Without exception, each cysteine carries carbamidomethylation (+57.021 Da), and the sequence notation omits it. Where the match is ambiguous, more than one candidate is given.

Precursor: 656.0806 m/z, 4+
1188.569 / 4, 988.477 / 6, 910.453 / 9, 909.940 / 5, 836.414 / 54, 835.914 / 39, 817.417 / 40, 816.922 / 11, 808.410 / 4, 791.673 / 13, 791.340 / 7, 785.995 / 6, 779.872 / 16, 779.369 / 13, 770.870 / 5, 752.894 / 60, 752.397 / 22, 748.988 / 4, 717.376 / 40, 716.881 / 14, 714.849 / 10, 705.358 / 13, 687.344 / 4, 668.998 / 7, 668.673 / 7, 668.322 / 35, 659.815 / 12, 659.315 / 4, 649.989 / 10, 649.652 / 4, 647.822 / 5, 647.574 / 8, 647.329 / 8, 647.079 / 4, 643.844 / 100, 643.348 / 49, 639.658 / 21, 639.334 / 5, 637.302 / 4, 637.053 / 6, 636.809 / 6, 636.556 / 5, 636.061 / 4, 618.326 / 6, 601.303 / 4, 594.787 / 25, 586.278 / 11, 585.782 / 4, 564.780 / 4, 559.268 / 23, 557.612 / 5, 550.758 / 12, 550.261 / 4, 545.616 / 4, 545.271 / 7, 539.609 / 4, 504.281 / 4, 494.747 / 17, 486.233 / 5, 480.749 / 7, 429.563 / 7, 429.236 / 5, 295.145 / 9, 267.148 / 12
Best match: KFDLNSPWEAFPAYRQ[+0.9840]PPESLK [more likely than not]
Explained peaks: 643.844 y11^2 | 429.563 y11^3 | 717.376 y12^2 | 752.894 y13^2 | 817.417 y14^2 | 545.271 y14^3 | 910.453 y15^2 | 639.658 y16^3 | 668.673 y17^3 | 504.281 b4 | 618.326 b5 | 705.358 b6 | 988.477 b8 | 494.747 b8^2 | 559.268 b9^2 | 1188.569 b10 | 594.787 b10^2 | 668.322 b11^2 | 808.410 y14-H2O^2 | 601.303 b5-NH3 | 687.344 b6-H2O | 486.233 b8-NH3^2 | 550.261 b9-H2O^2 | 550.758 b9-NH3^2 | 585.782 b10-H2O^2 | 586.278 b10-NH3^2 | 659.315 b11-H2O^2 | 659.815 b11-NH3^2

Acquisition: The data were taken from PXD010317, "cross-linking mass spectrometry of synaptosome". Sample source (organism): Mus musculus. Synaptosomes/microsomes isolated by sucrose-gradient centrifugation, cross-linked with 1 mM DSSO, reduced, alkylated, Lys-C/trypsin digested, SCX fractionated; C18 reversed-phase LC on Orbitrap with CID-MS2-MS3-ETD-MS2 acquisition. The protease here was trypsin. The fragmentation method was CID, and the measurements were made on LTQ Orbitrap Elite.